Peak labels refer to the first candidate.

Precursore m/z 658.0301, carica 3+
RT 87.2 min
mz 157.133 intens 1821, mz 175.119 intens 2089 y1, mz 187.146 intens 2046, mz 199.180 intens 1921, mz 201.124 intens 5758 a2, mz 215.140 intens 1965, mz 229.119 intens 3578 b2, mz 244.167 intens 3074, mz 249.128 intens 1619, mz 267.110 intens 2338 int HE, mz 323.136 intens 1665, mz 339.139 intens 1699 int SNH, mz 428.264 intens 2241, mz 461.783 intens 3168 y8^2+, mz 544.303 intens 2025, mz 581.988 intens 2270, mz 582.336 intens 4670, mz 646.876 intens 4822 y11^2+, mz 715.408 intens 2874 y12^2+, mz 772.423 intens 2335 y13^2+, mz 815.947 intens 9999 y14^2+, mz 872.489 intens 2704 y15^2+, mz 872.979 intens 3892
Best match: DLISNHEQLPILGNRPR
Match probability: 0.90
Modified residues: none
From protein: H-2 class II histocompatibility antigen gamma chain (Cd74, P04441)
Organism: Mus musculus
Neutral mass: 1971.068 Da
Residues whose order the peaks leave open: D1-L2, E7-L9, P10-P16

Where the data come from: The biological material was derived from Mus musculus. enzyme=trypsin. Which instrument and fragmentation? Orbitrap Exploris 480 and HCD.